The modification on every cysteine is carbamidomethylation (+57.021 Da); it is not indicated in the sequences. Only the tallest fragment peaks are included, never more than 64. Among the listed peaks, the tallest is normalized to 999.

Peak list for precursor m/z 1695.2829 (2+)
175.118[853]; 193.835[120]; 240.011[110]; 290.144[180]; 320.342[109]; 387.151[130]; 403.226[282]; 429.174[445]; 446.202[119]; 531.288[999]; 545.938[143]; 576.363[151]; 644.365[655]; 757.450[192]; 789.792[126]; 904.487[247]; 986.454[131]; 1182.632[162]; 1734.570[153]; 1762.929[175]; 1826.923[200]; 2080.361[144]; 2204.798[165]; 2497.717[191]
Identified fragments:
y1 +R: 175.118
y2 +D: 290.144
y3 +L: 403.226
y4 +Q: 531.288
y5 +L: 644.365
y6 +L: 757.450
y7 +M[+15.9949]: 904.487
y15: 1826.923
y10-CH4SO: 1182.632
y15-CH4SO: 1762.929
b4-H2O: 446.202
Best hit: QTFSISSM[+15.9949]SENGYDPQQNLNDLM[+15.9949]LLQLDR [probable]
Modifications: oxidation on M8 and oxidation on M23
Molecular formula: C142H225N39O53S2
Precursor error: -1.1 ppm
Protein match: Azurocidin (AZU1, P20160)
Location: 95-123
Organism: Homo sapiens
Residues whose order the peaks leave open: Q1-D14, P15-L22

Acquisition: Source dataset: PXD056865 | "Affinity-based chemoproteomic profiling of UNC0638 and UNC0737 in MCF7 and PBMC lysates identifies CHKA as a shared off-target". Species of origin: Homo sapiens. Digestion was done with trypsin. MS used: Q Exactive. Multiply charged fragments may be listed at their singly charged m/z, since the data were charge-deconvoluted.